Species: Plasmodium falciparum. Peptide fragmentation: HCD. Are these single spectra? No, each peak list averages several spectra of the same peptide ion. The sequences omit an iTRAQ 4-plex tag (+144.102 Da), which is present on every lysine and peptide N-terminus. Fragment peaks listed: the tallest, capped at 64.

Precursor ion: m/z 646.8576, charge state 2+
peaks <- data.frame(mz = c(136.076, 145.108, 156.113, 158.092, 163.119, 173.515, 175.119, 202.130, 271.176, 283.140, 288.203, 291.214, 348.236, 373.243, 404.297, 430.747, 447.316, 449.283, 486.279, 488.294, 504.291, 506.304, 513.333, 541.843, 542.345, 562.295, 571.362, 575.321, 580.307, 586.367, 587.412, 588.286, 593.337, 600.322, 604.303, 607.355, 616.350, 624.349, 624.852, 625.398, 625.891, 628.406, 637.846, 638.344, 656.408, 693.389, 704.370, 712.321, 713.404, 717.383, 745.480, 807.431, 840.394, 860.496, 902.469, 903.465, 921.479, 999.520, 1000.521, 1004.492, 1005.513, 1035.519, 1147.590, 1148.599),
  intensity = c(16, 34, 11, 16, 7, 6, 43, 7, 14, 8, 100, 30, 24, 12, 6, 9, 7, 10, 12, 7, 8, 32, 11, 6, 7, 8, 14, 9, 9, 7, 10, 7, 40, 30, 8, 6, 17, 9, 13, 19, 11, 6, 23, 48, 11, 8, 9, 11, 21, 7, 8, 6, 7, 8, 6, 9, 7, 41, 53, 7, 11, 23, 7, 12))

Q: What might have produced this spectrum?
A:
1) LNNNLYELR: 0.99

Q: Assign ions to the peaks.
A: imm(Y) (136.076), cleaved tag (145.108), y1-NH3 (158.092), y1 (175.119), y2-NH3 (271.176), y2 (288.203), b3 (486.279), y4-H2O (562.295), y4 (580.307), b4 (600.322), parent-H2O^2+ (637.846), parent-NH3^2+ (638.344), y5 (693.389), b5 (713.404), y6 (807.431), y7-H2O (903.465), y7 (921.479), b7 (1005.513), y8 (1035.519)

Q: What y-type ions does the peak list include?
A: y1, y2, y4, y5, y6, y7 and y8.

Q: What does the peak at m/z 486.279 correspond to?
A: m/z 486.279 is labelled b3, which refers to the first 3 residues (LNN), charge 1+.

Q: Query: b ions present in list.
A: b3, b4, b5 and b7.